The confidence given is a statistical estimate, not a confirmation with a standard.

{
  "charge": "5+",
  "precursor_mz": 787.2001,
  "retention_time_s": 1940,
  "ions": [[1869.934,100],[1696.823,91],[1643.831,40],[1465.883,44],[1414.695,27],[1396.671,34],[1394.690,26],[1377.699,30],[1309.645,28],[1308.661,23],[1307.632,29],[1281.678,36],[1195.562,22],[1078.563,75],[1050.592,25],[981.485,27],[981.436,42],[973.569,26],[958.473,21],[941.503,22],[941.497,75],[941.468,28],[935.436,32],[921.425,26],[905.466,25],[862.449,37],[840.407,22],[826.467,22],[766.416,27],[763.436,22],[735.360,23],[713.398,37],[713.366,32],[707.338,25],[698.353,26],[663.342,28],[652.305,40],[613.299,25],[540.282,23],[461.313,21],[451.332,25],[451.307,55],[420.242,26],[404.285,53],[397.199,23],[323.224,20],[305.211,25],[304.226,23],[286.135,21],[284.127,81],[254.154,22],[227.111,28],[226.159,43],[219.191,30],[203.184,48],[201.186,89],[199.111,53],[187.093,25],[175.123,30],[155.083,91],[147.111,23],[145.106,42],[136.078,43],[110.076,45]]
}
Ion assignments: 226.16 is y1^2, 305.21 is intact tag, 404.29 is b1, 698.35 is b10-H2O^2, 713.40 is b4, 826.47 is b5, 905.47 is b14^2, 941.50 is b6, 1078.56 is b7, 1281.68 is y8, 1308.66 is b9-H2O, 1643.83 is y11, 1696.82 is b13, 1869.93 is y13
Peptide candidates:
#1 [iTRAQ8plex]-VGHDIDHFTSPEGIPGVPETNFNN[Deamidated]RPNSFK[iTRAQ8plex] - low, 40%
#2 [iTRAQ8plex]-VGHDIDHFTSPEGIPGVPETNFNNRPN[Deamidated]SFK[iTRAQ8plex] - very low, 20%
#3 [iTRAQ8plex]-VGHDIDHFTSPEGIPGVPETNFN[Deamidated]NRPNSFK[iTRAQ8plex] - very low, 15%
#4 [iTRAQ8plex]-VGHDIDHFTSPEGIPGVPETN[Deamidated]FNNRPNSFK[iTRAQ8plex] - very low, 5%
#5 anything else - very low, 20%
Positional isomers that this scan does not fully resolve.

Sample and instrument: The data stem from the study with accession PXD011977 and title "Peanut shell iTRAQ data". The material is from Arachis hypogaea. Protein cleavage by trypsin. The mass spectrometer used for acquisition was TripleTOF 5600.